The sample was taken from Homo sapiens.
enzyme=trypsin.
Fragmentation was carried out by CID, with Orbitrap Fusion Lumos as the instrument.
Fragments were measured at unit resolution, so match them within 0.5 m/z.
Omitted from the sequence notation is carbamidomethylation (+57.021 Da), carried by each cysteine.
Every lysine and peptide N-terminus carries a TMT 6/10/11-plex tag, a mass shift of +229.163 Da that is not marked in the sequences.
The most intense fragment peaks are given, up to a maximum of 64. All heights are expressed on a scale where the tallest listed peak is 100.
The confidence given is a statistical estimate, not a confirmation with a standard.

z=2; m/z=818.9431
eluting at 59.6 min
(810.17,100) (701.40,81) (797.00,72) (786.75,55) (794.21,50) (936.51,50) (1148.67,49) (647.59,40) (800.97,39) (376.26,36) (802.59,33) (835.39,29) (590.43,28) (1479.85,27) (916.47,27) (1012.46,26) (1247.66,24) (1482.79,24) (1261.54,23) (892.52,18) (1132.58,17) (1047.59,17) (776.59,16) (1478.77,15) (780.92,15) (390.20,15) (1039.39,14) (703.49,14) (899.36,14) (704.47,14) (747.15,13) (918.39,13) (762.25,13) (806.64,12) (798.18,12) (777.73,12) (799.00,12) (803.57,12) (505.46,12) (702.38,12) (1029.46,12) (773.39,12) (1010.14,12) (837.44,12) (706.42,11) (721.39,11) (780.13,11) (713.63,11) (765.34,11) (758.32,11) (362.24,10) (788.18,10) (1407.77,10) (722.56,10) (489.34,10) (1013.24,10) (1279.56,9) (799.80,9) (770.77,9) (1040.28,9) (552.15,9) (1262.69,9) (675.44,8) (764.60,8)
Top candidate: CVTMNTPVEK
Chance of being right: 99%
Mods: only the fixed ones | Calculated monoisotopic mass: 1635.8730 Da | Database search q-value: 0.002 | Protein match: Leucine-rich PPR motif-containing protein, mitochondrial (LRPPRC, P42704) | Position in protein: 380-389 | Taxon: Homo sapiens | Termini: one end was not made by the enzyme
Assigned peaks:
precursor-H2O++ 810.17
y(4) 701.40
b(6) 936.51
y(8) 1148.67
y(1) 376.26
y(5) 802.59
b(5) 835.39
b(3) 590.43
y(6) 916.47
y(9) 1247.66
b(9) 1261.54
b(8) 1132.58
y(7) 1047.59
b(1) 390.20
b(6)-H2O 918.39
y(5) M+1 803.57
y(2) 505.46
y(4) M+1 702.38
b(4) 721.39
a(1) 362.24
b(2) 489.34
b(9) M+1 1262.69